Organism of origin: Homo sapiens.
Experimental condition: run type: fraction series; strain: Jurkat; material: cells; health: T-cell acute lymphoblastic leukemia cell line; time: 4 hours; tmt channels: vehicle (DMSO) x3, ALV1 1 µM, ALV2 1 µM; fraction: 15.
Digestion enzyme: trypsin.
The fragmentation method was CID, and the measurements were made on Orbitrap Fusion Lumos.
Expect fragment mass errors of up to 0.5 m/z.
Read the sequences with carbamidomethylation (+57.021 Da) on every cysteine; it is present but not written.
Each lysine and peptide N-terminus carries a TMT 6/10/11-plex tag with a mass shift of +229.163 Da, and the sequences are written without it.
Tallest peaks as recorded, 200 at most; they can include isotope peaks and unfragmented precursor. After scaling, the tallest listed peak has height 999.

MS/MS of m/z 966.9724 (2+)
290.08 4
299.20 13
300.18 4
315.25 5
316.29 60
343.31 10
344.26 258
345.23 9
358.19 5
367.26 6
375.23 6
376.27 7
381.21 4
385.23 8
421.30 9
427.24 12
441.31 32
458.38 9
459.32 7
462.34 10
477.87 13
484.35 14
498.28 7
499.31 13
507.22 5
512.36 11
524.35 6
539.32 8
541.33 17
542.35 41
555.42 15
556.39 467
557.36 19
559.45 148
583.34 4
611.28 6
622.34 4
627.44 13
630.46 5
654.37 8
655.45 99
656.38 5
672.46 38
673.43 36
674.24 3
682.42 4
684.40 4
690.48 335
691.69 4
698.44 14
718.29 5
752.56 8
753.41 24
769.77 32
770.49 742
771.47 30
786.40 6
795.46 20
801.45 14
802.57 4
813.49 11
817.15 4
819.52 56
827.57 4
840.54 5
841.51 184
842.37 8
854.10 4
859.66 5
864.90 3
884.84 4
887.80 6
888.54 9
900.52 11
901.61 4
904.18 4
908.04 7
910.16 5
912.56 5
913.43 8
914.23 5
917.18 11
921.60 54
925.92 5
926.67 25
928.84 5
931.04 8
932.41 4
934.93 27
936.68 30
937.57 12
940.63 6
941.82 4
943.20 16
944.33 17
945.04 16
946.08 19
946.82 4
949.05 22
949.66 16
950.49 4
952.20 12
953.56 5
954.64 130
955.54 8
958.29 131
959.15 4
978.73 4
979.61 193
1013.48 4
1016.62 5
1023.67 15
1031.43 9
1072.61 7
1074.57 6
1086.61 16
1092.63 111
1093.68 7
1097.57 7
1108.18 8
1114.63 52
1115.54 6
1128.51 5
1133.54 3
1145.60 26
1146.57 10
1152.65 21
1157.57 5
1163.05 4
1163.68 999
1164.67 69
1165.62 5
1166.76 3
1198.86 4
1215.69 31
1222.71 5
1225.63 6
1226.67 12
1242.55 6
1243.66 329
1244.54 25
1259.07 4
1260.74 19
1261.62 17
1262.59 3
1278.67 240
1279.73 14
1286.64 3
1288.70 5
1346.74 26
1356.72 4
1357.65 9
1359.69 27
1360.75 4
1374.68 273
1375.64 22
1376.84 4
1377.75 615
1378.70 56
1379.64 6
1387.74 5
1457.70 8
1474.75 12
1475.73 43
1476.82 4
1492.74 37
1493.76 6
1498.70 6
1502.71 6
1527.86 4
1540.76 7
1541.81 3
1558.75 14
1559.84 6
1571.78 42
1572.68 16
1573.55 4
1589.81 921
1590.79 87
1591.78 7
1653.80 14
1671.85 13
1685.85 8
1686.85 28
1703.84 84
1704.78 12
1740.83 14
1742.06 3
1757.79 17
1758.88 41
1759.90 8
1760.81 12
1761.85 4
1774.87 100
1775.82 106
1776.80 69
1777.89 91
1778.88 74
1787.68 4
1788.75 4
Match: NPDVDAICEMPSLSR
Certainty: 0.99
PTMs: only the fixed ones | Molecular formula: C77[13C]4H134N21[15N]O28S2 | Calculated mass: 1931.9284 Da | Share of listed intensity explained: 80% | Bonds covered: 11 of 14 | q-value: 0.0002 | Observed mass: 1931.930 Da
Peaks accounted for: 559.45 is y5 | 690.48 is y6 | 819.52 is y7 | 979.61 is y8 | 1092.63 is y9 | 1163.68 is y10 | 1278.67 is y11 | 1377.75 is y12 | 1492.74 is y13 | 1589.81 is y14 | 344.26 is b1 | 441.31 is b2 | 556.39 is b3 | 655.45 is b4 | 770.49 is b5 | 841.51 is b6 | 954.64 is b7 | 1114.63 is b8 | 1243.66 is b9 | 1374.68 is b10 | 1758.88 is b14 | 542.35 is y5-NH3 | 672.46 is y6-H2O | 1145.60 is y10-H2O | 1359.69 is y12-H2O | 1475.73 is y13-NH3 | 1571.78 is y14-H2O | 753.41 is b5-NH3 | 936.68 is b7-H2O | 316.29 is a1 | 926.67 is a7 | 1215.69 is a9 | 1346.74 is a10 | 958.29 is p-H2O 2+ | 557.36 is b3 iso1 | 656.38 is b4 iso1 | 771.47 is b5 iso1 | 842.37 is b6 iso1 | 955.54 is b7 iso1 | 1093.68 is y9 iso1 | 1115.54 is b8 iso1 | 1146.57 is y10-H2O iso1 | 1164.67 is y10 iso1 | 1244.54 is b9 iso1 | 1279.73 is y11 iso1 | 1375.64 is b10 iso1 | 1378.70 is y12 iso1 | 1476.82 is y13-NH3 iso1 | 1493.76 is y13 iso1 | 1572.68 is y14-H2O iso1 | 1590.79 is y14 iso1 | 1759.90 is b14 iso1